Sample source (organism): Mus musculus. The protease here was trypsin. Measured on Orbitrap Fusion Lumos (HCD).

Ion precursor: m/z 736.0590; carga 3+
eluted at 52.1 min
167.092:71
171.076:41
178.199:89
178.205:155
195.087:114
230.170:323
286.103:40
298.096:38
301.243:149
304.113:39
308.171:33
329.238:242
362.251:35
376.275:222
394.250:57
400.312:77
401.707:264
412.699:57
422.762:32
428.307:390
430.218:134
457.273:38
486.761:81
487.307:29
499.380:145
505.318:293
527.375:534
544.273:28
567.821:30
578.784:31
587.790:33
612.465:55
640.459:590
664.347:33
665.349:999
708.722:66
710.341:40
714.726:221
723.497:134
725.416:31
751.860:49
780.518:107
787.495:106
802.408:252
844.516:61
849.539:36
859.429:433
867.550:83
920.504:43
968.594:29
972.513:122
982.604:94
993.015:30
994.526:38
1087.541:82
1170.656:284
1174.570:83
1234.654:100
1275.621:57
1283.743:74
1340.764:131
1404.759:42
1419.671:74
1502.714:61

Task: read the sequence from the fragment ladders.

Given a precursor m/z of 736.0590 and a charge of 3+, the neutral mass equals 2205.155 Da.

For the y series, read from the C-terminus and start from water plus a proton (19.018):
y1 376.275: +357.257 = K(+229.16)
y2 505.318: +129.043 = E
y3 665.349: +160.031 = C(+57.02)
y4 802.408: +137.059 = H
y5 859.429: +57.021 = G
y6 972.513: +113.084 = L/I
y7 1087.541: +115.028 = D
y8 1174.570: +87.029 = S
y9 1275.621: +101.051 = T
y11 1419.671: +144.050 = tentatively G + S, order unknown
Remainder from the last y ion to MH+: 786.49 = an unread stretch

b ions, from the N-terminus, starting at a proton (1.007):
b1 329.238: +328.231 = V with the terminal +229.16
b2 428.307: +99.069 = V
b3 527.375: +99.068 = V
b4 640.459: +113.084 = L/I
b5 787.495: +147.036 = M(+15.99)
b6 844.516: +57.021 = G
b? 1234.654: +390.138 = an unread stretch
b? 1404.759: +170.105 = tentatively A + V, or G + L/I, order unknown

From b 844.516, y 1275.621 and the neutral mass: 87.03 = S

The matching peptide is [TMT6plex]-VVVLM[Oxidation]GSTSDLGHC[Carbamidomethyl]EK[TMT6plex]; 2205.154 Da is its calculated mass. Telling L from I takes more than these masses.

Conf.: confident
Ion assignments: 376.275 y1 | 505.318 y2 | 665.349 y3 | 802.408 y4 | 401.707 y4^2+ | 859.429 y5 | 430.218 y5^2+ | 972.513 y6 | 486.761 y6^2+ | 1087.541 y7 | 544.273 y7^2+ | 1174.570 y8 | 587.790 y8^2+ | 1275.621 y9 | 1419.671 y11 | 710.341 y11^2+ | 329.238 b1 | 428.307 b2 | 527.375 b3 | 640.459 b4 | 787.495 b5 | 844.516 b6 | 1234.654 b10 | 1404.759 b12 | 487.307 y2-18 | 578.784 y8-18^2+ | 1502.714 y12-64 | 723.497 b5-64 | 780.518 b6-64 | 867.550 b7-64 | 968.594 b8-64 | 1170.656 b10-64 | 1283.743 b11-64 | 1340.764 b12-64 | 301.243 a1 | 400.312 a2 | 499.380 a3 | 612.465 a4 | 714.726 precursor-64^3+ | 167.092 internal GH-28 | 195.087 internal GH | 286.103 internal TSD-18 | 298.096 internal HC[Carbamidomethyl] | 304.113 internal TSD | 308.171 internal LGH | 230.170 intact tag